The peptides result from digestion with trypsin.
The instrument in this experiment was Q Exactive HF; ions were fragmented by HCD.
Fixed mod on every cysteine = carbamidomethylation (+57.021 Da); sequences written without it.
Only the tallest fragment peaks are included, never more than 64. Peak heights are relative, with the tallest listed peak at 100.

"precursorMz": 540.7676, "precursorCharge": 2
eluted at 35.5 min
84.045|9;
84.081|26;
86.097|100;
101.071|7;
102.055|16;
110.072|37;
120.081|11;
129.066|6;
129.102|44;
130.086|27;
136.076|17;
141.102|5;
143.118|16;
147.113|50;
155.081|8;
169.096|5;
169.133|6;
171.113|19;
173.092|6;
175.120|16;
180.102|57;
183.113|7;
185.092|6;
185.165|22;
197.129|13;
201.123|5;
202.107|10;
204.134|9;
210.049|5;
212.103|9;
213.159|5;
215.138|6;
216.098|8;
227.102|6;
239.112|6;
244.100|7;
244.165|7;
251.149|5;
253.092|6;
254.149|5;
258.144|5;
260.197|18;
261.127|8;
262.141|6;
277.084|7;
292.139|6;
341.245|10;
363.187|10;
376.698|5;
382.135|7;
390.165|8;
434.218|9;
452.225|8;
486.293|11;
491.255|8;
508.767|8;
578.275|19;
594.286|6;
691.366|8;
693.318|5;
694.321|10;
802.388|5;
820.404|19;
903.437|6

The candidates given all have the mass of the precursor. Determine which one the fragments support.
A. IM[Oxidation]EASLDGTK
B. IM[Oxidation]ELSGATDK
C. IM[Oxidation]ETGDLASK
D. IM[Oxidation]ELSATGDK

B, i.e. IM[Oxidation]ELSGATDK. Matched b and y ions by option: 5 for A, 10 for B, 5 for C and 8 for D.

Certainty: 99%
Peak identities:
  84.045 imm E-H2O
  84.081 imm K-NH3
  86.097 imm L/I
  102.055 imm E
  129.102 y1-H2O
  130.086 y1-NH3
  147.113 y1
  197.129 b2-CH4SO
  216.098 int(SGA)
  258.144 int(LSG)
  261.127 b2
  262.141 y2
  363.187 y3
  390.165 b3
  434.218 y4
  491.255 y5
  508.767 prec-CH4SO 2+
  578.275 y6
  691.366 y7
  802.388 y8-H2O
  820.404 y8
  903.437 y9-CH4SO